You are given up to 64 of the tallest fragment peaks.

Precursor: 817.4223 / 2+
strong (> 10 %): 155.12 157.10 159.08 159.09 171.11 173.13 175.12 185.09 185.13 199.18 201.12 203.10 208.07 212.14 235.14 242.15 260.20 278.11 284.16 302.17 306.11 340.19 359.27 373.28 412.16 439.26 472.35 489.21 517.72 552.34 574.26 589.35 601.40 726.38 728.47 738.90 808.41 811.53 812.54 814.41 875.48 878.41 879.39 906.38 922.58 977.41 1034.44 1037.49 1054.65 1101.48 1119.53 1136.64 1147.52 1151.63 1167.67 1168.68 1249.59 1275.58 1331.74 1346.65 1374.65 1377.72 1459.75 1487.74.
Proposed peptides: none found

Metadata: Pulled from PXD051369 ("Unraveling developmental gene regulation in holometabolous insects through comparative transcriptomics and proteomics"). The biological material was derived from Bombyx mori. Enzyme used for proteolysis: trypsin. Fragment spectra were generated by HCD and measured on Orbitrap Exploris 480.